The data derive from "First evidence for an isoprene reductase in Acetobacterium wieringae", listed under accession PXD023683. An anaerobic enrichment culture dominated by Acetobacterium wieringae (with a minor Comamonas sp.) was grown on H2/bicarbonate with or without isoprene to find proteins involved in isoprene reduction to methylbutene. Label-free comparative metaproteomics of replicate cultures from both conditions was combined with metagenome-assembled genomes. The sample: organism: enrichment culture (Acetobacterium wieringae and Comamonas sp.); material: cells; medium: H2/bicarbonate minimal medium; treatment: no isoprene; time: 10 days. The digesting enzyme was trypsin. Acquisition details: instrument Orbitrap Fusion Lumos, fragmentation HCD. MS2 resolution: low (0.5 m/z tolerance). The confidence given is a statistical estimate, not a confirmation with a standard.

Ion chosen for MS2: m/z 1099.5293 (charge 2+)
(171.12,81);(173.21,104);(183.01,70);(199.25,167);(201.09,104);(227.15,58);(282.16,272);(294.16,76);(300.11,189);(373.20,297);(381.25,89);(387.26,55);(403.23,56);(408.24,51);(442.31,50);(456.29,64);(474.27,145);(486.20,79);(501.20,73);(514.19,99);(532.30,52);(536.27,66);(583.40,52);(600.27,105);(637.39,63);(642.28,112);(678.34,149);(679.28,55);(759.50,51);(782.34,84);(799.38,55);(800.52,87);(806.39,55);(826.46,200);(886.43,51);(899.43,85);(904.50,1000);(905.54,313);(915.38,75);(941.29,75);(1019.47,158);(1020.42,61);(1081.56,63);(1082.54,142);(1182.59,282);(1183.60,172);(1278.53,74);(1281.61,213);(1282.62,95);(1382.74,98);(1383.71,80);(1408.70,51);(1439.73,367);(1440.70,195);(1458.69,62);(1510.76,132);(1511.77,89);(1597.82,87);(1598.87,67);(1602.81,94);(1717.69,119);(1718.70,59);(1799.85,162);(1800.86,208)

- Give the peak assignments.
    373.20 y3
  474.27 y4
  678.34 y6
  904.50 y8
  1019.47 y9
  1182.59 y10
  1281.61 y11
  1382.74 y12
  1439.73 y13
  1510.76 y14
  1597.82 y15
  1799.85 y17
  199.25 b2
  300.11 b3
  486.20 b5
  759.50 b8
  456.29 y4-H2O
  886.43 y8-H2O
  282.16 b3-H2O
  381.25 b4-H2O
  583.40 b6-H2O
  899.43 b10-H2O
  171.12 a2
  679.28 y6 M+1
  905.54 y8 M+1
  1020.42 y9 M+1
  1183.60 y10 M+1
  1282.62 y11 M+1
  1383.71 y12 M+1
  1440.70 y13 M+1
  1511.77 y14 M+1
  1598.87 y15 M+1
  1800.86 y17 M+1

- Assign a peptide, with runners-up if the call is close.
  #1 VVTVSDSAGTVYDPEGFTPEK: 0.99

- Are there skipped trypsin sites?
  No.

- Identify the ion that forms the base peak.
  The ion y8 gives the peak at m/z 904.50; it corresponds to the last 8 residues (PEGFTPEK), charge 1+.

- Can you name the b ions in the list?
  b2, b3, b5 and b8.

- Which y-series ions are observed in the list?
  y3, y4, y6, y8, y9, y10, y11, y12, y13, y14, y15 and y17.